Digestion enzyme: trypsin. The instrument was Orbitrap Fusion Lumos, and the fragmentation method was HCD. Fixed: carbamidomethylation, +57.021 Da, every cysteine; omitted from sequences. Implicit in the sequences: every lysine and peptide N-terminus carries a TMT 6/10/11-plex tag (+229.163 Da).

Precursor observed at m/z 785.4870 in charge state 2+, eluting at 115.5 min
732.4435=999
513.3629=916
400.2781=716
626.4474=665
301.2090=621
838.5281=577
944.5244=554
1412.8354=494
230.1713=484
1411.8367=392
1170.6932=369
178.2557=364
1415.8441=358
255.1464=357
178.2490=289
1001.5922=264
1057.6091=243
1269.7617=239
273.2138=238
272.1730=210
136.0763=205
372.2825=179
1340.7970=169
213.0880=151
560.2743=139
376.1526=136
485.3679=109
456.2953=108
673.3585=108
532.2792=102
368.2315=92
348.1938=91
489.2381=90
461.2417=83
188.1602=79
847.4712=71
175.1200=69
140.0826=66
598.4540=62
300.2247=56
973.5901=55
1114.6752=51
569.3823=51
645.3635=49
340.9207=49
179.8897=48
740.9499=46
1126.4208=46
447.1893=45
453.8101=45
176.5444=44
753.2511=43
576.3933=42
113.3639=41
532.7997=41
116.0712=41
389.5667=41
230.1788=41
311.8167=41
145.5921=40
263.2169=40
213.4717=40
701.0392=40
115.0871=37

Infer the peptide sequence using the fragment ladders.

Since the precursor at m/z 785.4870 has charge 2+, its neutral mass is 1568.959 Da.

With water plus a proton (19.018) as the starting point, the y ladder from the C-terminus reads:
y1 175.1200: +156.1022 = R
y2 272.1730: +97.0530 = P
y4 456.2953: +184.1223 = a gap that may be A + L/I (this step gives no order)
y5 569.3823: +113.0870 = L/I
y6 732.4435: +163.0612 = Y
y7 847.4712: +115.0277 = D
y8 944.5244: +97.0532 = P
y9 1057.6091: +113.0847 = L/I
y10 1170.6932: +113.0841 = L/I
y11 1269.7617: +99.0685 = V
Gap from the last y ion to MH+: 300.21 = A with the terminal +229.16

b series, reading in from the N-terminus, initial value a proton (1.007):
b1 301.2090: +300.2017 = A with the terminal +229.16
b2 400.2781: +99.0691 = V
b3 513.3629: +113.0848 = L/I
b4 626.4474: +113.0845 = L/I
b6 838.5281: +212.0807 = a gap that may be D + P (this step gives no order)
b7 1001.5922: +163.0641 = Y
b8 1114.6752: +113.0830 = L/I

Reading, N- to C-terminus: AVLLPDYL<gap 184.1223>PR (unresolved stretches are given as masses). Mass does not tell L from I, so L stands for either.

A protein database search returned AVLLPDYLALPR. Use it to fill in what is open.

- AL: calculated 184.121, observed 184.1223
The whole peptide comes to 1568.949 Da, against 1568.959 measured.

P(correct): 99%
Assigned peaks: 136.0763 Imm-Y; 175.1200 y1; 213.0880 internal PD; 230.1713 whole tag; 255.1464 y2-NH3; 272.1730 y2; 273.2138 a1; 301.2090 b1; 348.1938 internal YLA; 368.2315 y3-NH3; 372.2825 a2; 376.1526 internal PDY; 400.2781 b2; 456.2953 y4; 485.3679 a3; 489.2381 internal LPDY; 513.3629 b3; 560.2743 internal PDYLA; 569.3823 y5; 598.4540 a4; 626.4474 b4; 673.3585 internal PDYLAL; 732.4435 y6; 838.5281 b6; 847.4712 y7; 944.5244 y8; 1001.5922 b7; 1057.6091 y9; 1114.6752 b8; 1170.6932 y10; 1269.7617 y11